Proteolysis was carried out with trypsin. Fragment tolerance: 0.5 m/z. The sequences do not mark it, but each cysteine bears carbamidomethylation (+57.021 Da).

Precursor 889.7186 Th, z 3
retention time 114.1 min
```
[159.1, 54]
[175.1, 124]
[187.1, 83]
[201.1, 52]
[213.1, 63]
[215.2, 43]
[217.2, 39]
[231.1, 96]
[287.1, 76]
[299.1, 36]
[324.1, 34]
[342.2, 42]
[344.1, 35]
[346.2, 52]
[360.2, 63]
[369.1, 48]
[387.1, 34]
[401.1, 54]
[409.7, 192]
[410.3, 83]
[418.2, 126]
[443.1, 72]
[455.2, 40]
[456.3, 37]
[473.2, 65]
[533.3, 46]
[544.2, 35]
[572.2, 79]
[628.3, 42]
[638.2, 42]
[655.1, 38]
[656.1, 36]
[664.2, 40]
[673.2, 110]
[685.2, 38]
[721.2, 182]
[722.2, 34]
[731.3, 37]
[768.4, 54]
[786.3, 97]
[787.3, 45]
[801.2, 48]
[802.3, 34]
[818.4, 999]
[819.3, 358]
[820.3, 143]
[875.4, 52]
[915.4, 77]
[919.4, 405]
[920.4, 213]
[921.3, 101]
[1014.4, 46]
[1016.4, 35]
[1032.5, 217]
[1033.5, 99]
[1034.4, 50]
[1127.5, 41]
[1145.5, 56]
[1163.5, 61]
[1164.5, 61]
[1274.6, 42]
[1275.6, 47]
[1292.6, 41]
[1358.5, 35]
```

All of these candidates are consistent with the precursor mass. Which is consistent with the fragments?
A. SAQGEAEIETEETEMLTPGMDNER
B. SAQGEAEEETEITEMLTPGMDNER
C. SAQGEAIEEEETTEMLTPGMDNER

Result: A, SAQGEAEIETEETEMLTPGMDNER.

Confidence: very strong, 99%
Fragment ions: 159.1 b2, 175.1 y1, 344.1 b4, 401.1 y3-NH3, 409.7 y7^2+, 418.2 y3, 455.2 b5-H2O, 473.2 b5, 533.3 y4, 544.2 b6, 655.1 b7-H2O, 664.2 y5, 673.2 b7, 721.2 y6, 722.2 y6 iso1, 768.4 b8-H2O, 786.3 b8, 787.3 b8 iso1, 818.4 y7 or b15^2+, 915.4 b9, 919.4 y8, 920.4 y8 iso1, 1014.4 y9-H2O, 1016.4 b10, 1032.5 y9, 1033.5 y9 iso1, 1127.5 b11-H2O, 1163.5 y10, 1275.6 y11-NH3, 1292.6 y11, 1358.5 b13-NH3